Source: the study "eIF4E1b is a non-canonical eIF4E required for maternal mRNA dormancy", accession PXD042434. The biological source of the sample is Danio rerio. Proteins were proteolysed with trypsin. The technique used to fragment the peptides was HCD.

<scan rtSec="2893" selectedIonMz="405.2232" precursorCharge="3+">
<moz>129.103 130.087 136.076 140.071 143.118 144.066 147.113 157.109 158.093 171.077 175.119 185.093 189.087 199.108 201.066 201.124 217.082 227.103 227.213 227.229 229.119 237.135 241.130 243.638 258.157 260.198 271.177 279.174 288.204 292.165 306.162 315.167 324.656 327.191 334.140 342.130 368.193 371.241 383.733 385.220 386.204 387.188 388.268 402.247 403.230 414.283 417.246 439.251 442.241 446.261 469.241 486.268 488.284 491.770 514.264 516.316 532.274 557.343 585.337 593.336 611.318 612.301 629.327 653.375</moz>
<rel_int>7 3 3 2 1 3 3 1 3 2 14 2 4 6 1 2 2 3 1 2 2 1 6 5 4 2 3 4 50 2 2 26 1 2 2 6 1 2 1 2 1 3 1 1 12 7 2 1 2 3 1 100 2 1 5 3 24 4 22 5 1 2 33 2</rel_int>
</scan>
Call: TRLDVPEDLR [99%]
Mods: none; Molecular formula: C51H88N16O18; Monoisotopic mass: 1212.6463 Da; Precursor mass error: +1.3 ppm; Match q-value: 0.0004; Protein: KH domain containing RNA-binding protein FMR1 (fmr1, Q9DF20); Position in protein: 129-138; Residues whose order the peaks leave open: T1-R2
Fragment assignments: [(175.119, "y1"), (288.204, "y2"), (403.230, "y3"), (532.274, "y4"), (629.327, "y5"), (315.167, "y5²⁺"), (258.157, "b2"), (371.241, "b3"), (486.268, "b4"), (243.638, "b4²⁺"), (585.337, "b5"), (157.109, "y1-H2O"), (158.093, "y1-NH3"), (271.177, "y2-NH3"), (385.220, "y3-H2O"), (386.204, "y3-NH3"), (514.264, "y4-H2O"), (611.318, "y5-H2O"), (612.301, "y5-NH3"), (306.162, "y5-H2O²⁺"), (241.130, "b2-NH3"), (469.241, "b4-NH3"), (557.343, "a5"), (199.108, "internal PE-CO"), (201.124, "internal LD-CO"), (227.103, "internal PE"), (229.119, "internal LD"), (342.130, "internal PED")]